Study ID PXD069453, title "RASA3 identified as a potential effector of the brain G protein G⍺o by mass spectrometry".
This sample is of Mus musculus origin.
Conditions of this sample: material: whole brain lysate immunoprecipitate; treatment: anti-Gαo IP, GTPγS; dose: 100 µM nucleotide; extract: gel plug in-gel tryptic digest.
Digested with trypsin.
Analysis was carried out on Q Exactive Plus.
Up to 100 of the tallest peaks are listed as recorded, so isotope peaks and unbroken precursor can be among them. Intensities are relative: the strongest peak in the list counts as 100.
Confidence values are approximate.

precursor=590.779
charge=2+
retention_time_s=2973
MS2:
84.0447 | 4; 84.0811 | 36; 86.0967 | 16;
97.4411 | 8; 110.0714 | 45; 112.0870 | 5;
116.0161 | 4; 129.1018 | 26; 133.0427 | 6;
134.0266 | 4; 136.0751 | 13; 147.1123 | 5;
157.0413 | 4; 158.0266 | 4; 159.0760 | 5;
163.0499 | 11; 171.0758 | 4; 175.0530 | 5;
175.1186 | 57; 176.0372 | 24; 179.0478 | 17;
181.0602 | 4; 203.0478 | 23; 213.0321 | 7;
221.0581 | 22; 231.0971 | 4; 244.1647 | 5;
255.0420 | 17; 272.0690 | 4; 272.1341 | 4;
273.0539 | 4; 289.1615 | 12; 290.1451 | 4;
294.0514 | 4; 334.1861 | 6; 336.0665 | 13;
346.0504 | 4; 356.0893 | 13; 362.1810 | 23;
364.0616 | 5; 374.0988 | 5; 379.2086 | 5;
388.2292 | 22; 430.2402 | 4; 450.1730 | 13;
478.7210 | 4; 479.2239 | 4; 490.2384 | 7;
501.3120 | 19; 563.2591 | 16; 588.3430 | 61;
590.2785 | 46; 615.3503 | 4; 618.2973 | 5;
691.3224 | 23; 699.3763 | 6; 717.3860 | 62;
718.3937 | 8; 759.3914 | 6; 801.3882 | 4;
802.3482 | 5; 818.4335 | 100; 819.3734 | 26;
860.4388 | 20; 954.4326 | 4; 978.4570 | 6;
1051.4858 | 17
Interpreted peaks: 84.0447 a1, 86.0967 L/I immonium, 110.0714 H immonium, 112.0870 R-NH3 immonium, 133.0427 C(cam) immonium, 175.1186 y1, 272.1341 y2-H2O, 290.1451 y2, 334.1861 a3, 362.1810 b3, 379.2086 int IHQ, 450.1730 y3, 478.7210 y7^2, 479.2239 y7^2 13C, 490.2384 b4, 563.2591 y4, 618.2973 b5, 691.3224 y5, 802.3482 y6-NH3, 819.3734 y6
Suggested sequence: (-17.03)-QIHQQLC(+57.02)DR (99%)
Theoretical neutral mass: 1179.5455 Da | Share of listed intensity explained: 28% | Backbone bonds with an ion: 7 of 8 | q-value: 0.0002 | Source protein: Tubulin-specific chaperone D (Tbcd, Q8BYA0) | Protein positions: 659-667